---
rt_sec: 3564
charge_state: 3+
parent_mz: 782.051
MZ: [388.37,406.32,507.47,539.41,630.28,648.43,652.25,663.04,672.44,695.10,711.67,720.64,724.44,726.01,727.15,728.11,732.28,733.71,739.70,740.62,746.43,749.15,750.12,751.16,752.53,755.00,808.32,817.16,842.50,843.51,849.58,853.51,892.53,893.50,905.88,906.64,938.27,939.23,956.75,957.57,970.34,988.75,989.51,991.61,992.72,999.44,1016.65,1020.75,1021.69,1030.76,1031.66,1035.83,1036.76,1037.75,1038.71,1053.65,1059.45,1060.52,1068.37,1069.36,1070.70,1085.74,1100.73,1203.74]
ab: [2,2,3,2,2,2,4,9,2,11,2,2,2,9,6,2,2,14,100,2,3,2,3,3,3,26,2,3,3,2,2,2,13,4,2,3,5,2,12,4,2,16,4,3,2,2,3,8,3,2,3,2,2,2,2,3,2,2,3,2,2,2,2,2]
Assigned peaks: b1 406.32; y9^2 539.41; y7-NH3 842.50; y7-NH3+i 843.51; b5 or b13^2 892.53; b14^2 956.75; b6 991.61; b6+i 992.72
Candidate: [iTRAQ8plex]-TLEEDVM[Oxidation]EAM[Oxidation]GIQETRR
Conf.: 90%
PTMs: an iTRAQ 8-plex tag on the N-terminus, oxidation on M7 and oxidation on M10
Calculated mass: 2343.1353 Da
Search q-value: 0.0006
Stretches of unproven order: L2-V6, M7-E8, A9-E14, T15-R17

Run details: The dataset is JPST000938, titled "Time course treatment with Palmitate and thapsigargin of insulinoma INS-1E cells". Source organism: Rattus rattus. Conditions of this sample: material: INS-1E insulinoma cells; strain: INS-1E. The protease used was trypsin. Peptides were fragmented with CID and the spectra were recorded on LTQ Orbitrap Velos. Fragment masses are of low resolution, good to about 0.5 m/z.